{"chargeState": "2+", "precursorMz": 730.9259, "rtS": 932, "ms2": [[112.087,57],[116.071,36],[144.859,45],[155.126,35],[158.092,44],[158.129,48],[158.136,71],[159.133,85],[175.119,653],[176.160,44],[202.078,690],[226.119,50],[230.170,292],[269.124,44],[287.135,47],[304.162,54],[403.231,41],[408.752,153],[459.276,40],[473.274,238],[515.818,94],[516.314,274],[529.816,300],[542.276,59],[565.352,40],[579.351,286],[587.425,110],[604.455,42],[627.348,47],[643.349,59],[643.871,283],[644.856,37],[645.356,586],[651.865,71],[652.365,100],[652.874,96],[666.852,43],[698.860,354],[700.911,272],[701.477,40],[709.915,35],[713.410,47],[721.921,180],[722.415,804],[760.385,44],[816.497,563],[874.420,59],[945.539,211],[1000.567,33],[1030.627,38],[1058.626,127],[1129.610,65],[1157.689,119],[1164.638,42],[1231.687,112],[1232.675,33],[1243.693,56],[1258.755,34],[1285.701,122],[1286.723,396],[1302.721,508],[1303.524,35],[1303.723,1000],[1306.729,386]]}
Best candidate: [+229.1629]-K[+229.1629]NDEIVER
ID confidence: 0.99
Calculated mass: 1459.8400 Da | Precursor error: -1.9 ppm | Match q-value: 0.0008 | Measured neutral mass: 1459.837 Da | Stretches of unproven order: none
Ions assigned: y1+ (175.12), y2+ (304.16), y3+ (403.23), y4+ (516.31), y5+ (645.36), y6+ (760.39), y7+ (874.42), b1+ (587.43), b2+ (701.48), b3+ (816.50), b4+ (945.54), b4++ (473.27), b5+ (1058.63), b5++ (529.82), b6+ (1157.69), b6++ (579.35), b7+ (1286.72), b7++ (643.87), y1-NH3+ (158.09), y2-NH3+ (287.14), y5-H2O+ (627.35), a5+ (1030.63), precursor-H2O++ (721.92), precursor-NH3++ (722.42), Imm-R-NH3 (112.09), cleaved tag (230.17)

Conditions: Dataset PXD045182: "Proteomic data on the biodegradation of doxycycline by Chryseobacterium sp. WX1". Source organism: Chryseobacterium sp. P567. Sample conditions: strain: WX1; material: cells; time: 24 h; medium: doxycycline degradation medium. For digestion, trypsin was used. The fragmentation method was HCD, and the measurements were made on Orbitrap Exploris 480.